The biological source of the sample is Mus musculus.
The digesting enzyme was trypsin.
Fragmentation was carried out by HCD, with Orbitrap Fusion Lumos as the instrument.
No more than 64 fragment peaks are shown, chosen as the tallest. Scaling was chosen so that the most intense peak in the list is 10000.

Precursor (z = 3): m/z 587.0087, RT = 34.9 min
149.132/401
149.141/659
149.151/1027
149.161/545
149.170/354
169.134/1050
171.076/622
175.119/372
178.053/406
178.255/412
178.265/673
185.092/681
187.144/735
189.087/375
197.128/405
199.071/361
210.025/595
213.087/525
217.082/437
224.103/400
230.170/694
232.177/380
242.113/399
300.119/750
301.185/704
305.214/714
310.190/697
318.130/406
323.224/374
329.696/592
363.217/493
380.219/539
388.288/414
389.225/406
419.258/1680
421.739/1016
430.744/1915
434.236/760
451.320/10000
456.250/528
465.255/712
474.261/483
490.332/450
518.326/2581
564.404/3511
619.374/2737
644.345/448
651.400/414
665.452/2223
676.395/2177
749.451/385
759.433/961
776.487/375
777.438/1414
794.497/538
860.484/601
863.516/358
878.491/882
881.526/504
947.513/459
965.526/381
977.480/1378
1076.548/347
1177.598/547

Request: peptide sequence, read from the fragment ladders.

The 3+ precursor ion, m/z 587.0087, has neutral mass 1758.004 Da.

y series, C-terminal end first, starting from the mass of water plus a proton (19.018):
y1 451.320: +432.302 = K(+304.21)
y2 564.404: +113.084 = L/I
y3 665.452: +101.048 = T
y4 794.497: +129.045 = E
y5 881.526: +87.029 = S
Delta (MH+ - last y): 877.49 = unidentified residues

The b ions, taken from the N-terminus, build up from a proton (1.007):
b1 419.258: +418.251 = N with the terminal +304.21
b2 518.326: +99.068 = V
b3 619.374: +101.048 = T
b4 676.395: +57.021 = G
b5 777.438: +101.043 = T
b6 878.491: +101.053 = T
b7 965.526: +87.035 = S

Matched peptide: (+304.21)-NVTGTTSETIK(+304.21). Calculated mass: 1758.002 Da. Caveat: nothing in these steps tells L from I.

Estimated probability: 0.99
Peak labels:
* 451.320 = y1+
* 564.404 = y2+
* 665.452 = y3+
* 794.497 = y4+
* 881.526 = y5+
* 419.258 = b1+
* 518.326 = b2+
* 619.374 = b3+
* 676.395 = b4+
* 777.438 = b5+
* 878.491 = b6+
* 965.526 = b7+
* 776.487 = y4-H2O+
* 863.516 = y5-H2O+
* 759.433 = b5-H2O+
* 860.484 = b6-H2O+
* 947.513 = b7-H2O+
* 1076.548 = b8-H2O+
* 1177.598 = b9-H2O+
* 490.332 = a2+
* 749.451 = a5+
* 171.076 = internal TS-H2O
* 189.087 = internal TS
* 199.071 = internal SE-H2O
* 217.082 = internal SE
* 300.119 = internal TSE-H2O
* 318.130 = internal TSE
* 305.214 = intact tag